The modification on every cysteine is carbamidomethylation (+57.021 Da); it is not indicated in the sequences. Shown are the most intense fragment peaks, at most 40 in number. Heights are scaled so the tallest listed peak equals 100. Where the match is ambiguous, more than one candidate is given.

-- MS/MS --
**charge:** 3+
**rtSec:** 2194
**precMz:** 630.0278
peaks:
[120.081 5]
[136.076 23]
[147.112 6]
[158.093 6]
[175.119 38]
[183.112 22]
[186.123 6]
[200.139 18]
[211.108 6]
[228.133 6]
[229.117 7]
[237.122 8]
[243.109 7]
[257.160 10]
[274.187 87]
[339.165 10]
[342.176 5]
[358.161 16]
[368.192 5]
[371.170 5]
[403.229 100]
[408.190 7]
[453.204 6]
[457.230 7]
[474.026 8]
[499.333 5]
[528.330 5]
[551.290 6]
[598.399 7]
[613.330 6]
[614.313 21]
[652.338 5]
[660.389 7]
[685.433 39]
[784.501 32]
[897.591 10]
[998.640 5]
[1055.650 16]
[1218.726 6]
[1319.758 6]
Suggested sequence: QVQNVTYGTLVSVRPVK
Confidence in the match: 0.99
Competing matches: none
Precursor error: +2.0 ppm
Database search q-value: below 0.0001
Order not shown by the fragments: Q1-V2, Q3-V5, R14-V16
Marked peaks:
| m/z | ion |
|---|---|
| 685.43 | y6+ |
| 784.50 | y7+ |
| 136.08 | imm Y |
| 200.14 | a2+ |
| 1055.65 | y10+ |
| 339.17 | b3-NH3+ |
| 897.59 | y8+ |
| 660.39 | y12++ |
| 598.40 | y5+ |
| 211.11 | b2-NH3+ |
| 551.29 | b5-H2O+ |
| 228.13 | b2+ |
| 1319.76 | y12+ |
| 453.20 | b4-NH3+ |
| 1218.73 | y11+ |
| 147.11 | y1+ |
| 998.64 | y9+ |
| 528.33 | y10++ |
| 652.34 | b6-H2O+ |
| 342.18 | internal VQN |
| 499.33 | y4+ |

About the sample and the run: Peptides were produced with trypsin as the protease. Instrument used: Q Exactive. Fragmentation used: HCD.